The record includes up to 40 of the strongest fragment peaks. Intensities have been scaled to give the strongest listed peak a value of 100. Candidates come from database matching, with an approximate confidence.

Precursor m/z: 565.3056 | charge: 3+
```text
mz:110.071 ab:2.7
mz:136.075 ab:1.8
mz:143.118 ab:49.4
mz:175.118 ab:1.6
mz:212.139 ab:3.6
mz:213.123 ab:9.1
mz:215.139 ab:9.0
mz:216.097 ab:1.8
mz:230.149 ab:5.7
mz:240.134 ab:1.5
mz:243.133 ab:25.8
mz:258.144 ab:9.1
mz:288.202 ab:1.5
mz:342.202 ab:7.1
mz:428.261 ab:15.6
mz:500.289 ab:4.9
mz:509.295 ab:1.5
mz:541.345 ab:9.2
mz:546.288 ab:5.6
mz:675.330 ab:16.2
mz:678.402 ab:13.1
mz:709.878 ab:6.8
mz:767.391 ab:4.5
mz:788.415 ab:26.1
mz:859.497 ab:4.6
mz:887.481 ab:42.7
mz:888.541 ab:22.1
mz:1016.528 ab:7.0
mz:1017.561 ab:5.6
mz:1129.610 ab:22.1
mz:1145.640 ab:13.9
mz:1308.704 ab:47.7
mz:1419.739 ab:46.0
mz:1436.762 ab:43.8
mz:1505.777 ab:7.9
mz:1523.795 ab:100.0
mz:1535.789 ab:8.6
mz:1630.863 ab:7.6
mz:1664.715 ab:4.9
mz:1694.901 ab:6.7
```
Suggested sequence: (+57.02)-LSQYQEPIHLPGVR (0.65); else none of these (0.35)
Observed mass: 1692.895 Da
Explained peaks: 110.071: imm. H; 136.075: imm. Y; 143.118: a1; 175.118: y1; 216.097: internal SQ; 230.149: a2; 240.134: b2-H2O; 258.144: b2; 428.261: y4; 500.289: y9-H2O^2; 509.295: y9^2; 541.345: y5; 678.402: y6; 709.878: y12-H2O^2; 888.541: y8; 1145.640: y10; 1308.704: y11; 1419.739: y12-NH3; 1436.762: y12; 1505.777: y13-H2O; 1523.795: y13

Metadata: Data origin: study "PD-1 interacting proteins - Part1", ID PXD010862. Sampled organism(s): Mus musculus. The sample: material: CD4+ effector T cells; extract: Strep-Tactin affinity purification of PD-1 complexes. The proteins were cleaved with trypsin. Acquisition was done on Orbitrap Fusion Lumos. The peak lists were processed by MaxQuant, which moves fragments of known charge to their 1+ m/z.